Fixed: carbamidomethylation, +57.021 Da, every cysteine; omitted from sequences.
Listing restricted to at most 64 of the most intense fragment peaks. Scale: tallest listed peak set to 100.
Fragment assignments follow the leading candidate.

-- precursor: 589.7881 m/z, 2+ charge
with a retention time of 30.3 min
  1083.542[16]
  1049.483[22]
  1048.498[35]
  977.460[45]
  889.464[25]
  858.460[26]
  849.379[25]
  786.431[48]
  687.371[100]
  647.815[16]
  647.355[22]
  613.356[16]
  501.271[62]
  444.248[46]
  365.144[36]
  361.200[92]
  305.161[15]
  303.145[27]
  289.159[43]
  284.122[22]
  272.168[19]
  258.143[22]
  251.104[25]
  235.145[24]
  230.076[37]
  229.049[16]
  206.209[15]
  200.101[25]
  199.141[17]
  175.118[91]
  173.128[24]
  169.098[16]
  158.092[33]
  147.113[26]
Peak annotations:
m/z 147.113: y1+
m/z 444.248: y4+
m/z 501.271: y5+
m/z 687.371: y7+
m/z 786.431: y8+
m/z 230.076: b3+
m/z 258.143: y2-H2O+
Candidate: GGDYVSVGPAEK, firm
Mods: none | Chemical formula: C51H79N13O19 | Theoretical neutral mass: 1177.5615 Da | Cleavages seen: 6 of 11 | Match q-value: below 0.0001 | Protein match: Putative diacylated glycolipid transporter LprF (lprF, P9WK47) | Residues: 137-148 | Taxon: Mycobacterium tuberculosis | Measured neutral mass: 1177.562 Da | Residues whose order the peaks leave open: G1-D3, S6-V7, P9-E11

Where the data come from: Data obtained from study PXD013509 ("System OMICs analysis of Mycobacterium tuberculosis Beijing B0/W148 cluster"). Derived from Mycobacterium tuberculosis. Sample conditions: material: cells; medium: Middlebrook 7H9 with OADC; extract: whole-cell lysate, in-gel trypsin digest. Digested with trypsin. What were the spectra measured on? Q Exactive.